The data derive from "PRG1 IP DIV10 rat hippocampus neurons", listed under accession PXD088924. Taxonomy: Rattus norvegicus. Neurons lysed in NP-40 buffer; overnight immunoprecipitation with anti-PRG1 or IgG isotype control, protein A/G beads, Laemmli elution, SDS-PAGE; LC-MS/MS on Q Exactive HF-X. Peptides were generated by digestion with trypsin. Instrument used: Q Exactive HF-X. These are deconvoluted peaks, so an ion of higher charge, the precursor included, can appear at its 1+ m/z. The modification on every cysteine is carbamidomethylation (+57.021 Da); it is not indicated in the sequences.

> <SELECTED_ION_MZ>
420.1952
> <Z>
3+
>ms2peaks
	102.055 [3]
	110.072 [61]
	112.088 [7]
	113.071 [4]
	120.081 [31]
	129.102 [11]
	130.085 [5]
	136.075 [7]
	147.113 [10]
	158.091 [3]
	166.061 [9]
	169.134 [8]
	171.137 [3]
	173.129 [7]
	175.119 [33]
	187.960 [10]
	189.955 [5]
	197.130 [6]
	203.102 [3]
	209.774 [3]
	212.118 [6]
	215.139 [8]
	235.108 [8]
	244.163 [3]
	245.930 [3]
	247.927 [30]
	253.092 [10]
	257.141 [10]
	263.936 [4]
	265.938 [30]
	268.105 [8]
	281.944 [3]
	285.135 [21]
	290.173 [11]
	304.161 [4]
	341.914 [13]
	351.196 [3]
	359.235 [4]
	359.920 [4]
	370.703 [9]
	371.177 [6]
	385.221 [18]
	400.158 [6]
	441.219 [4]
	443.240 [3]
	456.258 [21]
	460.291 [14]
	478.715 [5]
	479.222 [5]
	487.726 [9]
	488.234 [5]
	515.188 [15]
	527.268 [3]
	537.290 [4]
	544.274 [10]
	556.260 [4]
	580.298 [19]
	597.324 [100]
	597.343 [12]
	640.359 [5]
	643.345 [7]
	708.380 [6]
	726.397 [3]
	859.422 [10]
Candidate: FHDFDHRER [0.99]
Modified residues: none
Formula: C55H75N19O16
Precursor error: -0.1 ppm
Backbone bonds with an ion: 6 of 8
Protein: Scaffold attachment factor B2 (Safb2, A0A8I6AJV7)
Precursor neutral mass: 1257.564 Da
Order not fixed by the main ion series: F4-D5, H6-R7
What each peak is: y1 at 175.119, y2 at 304.161, y4 at 597.324, y6 at 859.422, y7^2+ at 487.726, y8^2+ at 556.260, b2 at 285.135, b3 at 400.158, y1-NH3 at 158.091, y3-NH3 at 443.240, y4-NH3 at 580.298, y7-H2O^2+ at 478.715, a2 at 257.141, internal HD at 253.092, internal HDFD at 515.188, immonium E at 102.055, immonium H at 110.072, immonium R-NH3 at 112.088, immonium F at 120.081